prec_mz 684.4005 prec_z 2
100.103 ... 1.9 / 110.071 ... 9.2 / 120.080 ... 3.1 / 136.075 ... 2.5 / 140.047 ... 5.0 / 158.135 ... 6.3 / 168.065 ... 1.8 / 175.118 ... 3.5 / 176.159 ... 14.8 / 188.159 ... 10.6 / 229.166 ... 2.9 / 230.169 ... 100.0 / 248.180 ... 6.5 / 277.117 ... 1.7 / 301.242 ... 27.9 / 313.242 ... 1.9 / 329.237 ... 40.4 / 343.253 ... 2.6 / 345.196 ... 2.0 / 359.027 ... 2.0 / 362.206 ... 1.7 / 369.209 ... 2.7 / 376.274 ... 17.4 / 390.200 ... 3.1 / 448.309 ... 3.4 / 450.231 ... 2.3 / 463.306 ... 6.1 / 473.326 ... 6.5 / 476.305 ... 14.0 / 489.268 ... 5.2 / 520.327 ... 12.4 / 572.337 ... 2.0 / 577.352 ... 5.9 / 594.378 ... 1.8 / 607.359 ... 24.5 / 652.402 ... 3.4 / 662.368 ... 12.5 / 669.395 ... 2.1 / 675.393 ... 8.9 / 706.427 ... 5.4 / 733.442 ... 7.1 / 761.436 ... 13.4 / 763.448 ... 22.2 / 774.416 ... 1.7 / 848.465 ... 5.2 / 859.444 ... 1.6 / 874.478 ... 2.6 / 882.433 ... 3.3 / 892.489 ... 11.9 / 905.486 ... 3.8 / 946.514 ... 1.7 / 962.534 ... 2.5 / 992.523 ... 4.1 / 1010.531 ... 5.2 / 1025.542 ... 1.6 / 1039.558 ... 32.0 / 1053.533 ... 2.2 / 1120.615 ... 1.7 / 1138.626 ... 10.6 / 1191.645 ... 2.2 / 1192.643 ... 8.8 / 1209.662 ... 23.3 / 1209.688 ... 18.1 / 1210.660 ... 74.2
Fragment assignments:
376.274,y1
463.306,y2
520.327,y3
607.359,y4
706.427,y5
763.448,y6
892.489,y7
1039.558,y8
329.237,b1
476.305,b2
662.368,b4
761.436,b5
848.465,b6
905.486,b7
992.523,b8
874.478,y7-H2O
301.242,a1
448.309,a2
577.352,a3
733.442,a5
675.393,precursor-H2O^2
277.117,internal FE
120.080,immonium F
230.169,tag ion
Likeliest peptide: (+229.16)-VFEGVSGSK(+229.16) (99%)
Elemental formula: C56[13C]8H104N12[15N]2O18; Precursor mass error: +0.2 ppm; Matched intensity: 59%; Cleavages seen: 8 of 8; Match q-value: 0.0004; From protein: trans-L-3-hydroxyproline dehydratase (NEMVEDRAFT_v1g230391, A7SKB9); Protein's organism: Nematostella vectensis; Neutral mass: 1366.786 Da

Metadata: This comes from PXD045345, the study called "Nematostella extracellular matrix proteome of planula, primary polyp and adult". Species sampled: Nematostella vectensis. Sample conditions: material: decellularized mesoglea (extracellular matrix). Proteins were cut into peptides with trypsin. Spectrometer: Q Exactive.